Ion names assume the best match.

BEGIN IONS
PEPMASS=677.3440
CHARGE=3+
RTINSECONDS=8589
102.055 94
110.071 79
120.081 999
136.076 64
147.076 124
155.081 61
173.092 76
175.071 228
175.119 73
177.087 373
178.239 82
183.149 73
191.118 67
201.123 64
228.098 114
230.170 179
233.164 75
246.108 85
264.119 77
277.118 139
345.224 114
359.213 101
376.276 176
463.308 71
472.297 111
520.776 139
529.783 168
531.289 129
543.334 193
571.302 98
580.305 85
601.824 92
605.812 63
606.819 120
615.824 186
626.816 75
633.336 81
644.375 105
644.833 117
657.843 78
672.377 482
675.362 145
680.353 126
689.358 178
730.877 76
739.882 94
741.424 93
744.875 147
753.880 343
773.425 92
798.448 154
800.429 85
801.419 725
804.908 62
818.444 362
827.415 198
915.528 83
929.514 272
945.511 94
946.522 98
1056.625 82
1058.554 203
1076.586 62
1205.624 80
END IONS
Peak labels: 177.087 -> y2 +SA; 264.119 -> y3 +S; 929.514 -> b6; 1058.554 -> b7 +E; 529.783 -> b7++; 580.305 -> b8++ +T; 615.824 -> b9++ +A; 689.358 -> b10++ +F; 753.880 -> b11++ +E; 827.415 -> b12++ +F; 246.108 -> y3-H2O; 520.776 -> b7-H2O++; 571.302 -> b8-H2O++; 606.819 -> b9-H2O++; 680.353 -> b10-H2O++; 744.875 -> b11-H2O++; 102.055 -> a1; 120.081 -> imm F; 230.170 -> cleaved tag
ID: ELAEEK[TMT6plex]ETAFEFLSSA [0.99]
Mods: a TMT 6/10/11-plex tag on K6; Molecular formula: C88[13C]4H141N18[15N]O32; Theoretical neutral mass: 2029.0095 Da; Share of listed intensity explained: 42%; Cleavages seen: 9 of 15; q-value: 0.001

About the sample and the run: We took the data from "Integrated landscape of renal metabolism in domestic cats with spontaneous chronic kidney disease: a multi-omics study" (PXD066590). Derived from Felis catus. The sample: material: kidney medulla. enzyme=trypsin. MS instrument: Orbitrap Fusion Lumos.